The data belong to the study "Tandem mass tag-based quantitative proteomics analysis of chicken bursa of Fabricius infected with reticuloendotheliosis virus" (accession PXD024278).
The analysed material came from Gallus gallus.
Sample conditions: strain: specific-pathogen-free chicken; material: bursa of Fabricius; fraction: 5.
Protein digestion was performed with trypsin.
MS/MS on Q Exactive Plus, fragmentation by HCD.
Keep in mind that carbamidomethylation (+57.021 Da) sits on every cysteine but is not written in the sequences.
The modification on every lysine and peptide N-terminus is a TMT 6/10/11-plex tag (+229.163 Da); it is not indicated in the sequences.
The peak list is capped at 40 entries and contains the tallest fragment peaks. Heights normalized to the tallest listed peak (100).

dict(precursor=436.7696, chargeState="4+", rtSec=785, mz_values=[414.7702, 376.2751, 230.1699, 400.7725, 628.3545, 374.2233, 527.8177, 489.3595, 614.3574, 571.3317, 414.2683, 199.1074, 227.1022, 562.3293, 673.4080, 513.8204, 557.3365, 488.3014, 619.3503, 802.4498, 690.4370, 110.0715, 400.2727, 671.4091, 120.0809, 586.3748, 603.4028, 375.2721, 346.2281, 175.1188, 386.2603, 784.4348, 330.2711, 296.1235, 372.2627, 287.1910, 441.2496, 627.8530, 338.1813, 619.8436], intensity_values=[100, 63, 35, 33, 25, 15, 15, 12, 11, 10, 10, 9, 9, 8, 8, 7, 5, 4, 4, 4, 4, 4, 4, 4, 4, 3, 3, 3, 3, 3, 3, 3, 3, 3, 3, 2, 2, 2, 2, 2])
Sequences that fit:
1) GSPKPESNIK 0.99
Mods: only the fixed ones
Calculated monoisotopic mass: 1743.0499 Da
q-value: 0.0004
Source protein: Lymphocyte-specific protein 1 pseudo 1 (LSP1P1, A0A8V1A0S3)
Taxon: Gallus gallus
Observed mass: 1743.049 Da
Residues whose order the peaks leave open: P3-K4, P5-E6
Explained peaks: y1 (376.2751) | y2 (489.3595) | y3 (603.4028) | y4 (690.4370) | b1 (287.1910) | b2 (374.2233) | b4^2+ (414.7702) | b6^2+ (527.8177) | b7^2+ (571.3317) | b8^2+ (628.3545) | y3-NH3 (586.3748) | y4-NH3 (673.4080) | y5-NH3 (802.4498) | b7-H2O^2+ (562.3293) | b8-H2O^2+ (619.3503) | b8-NH3^2+ (619.8436) | a2 (346.2281) | int PE-CO (199.1074) | int PE (227.1022) | whole tag (230.1699)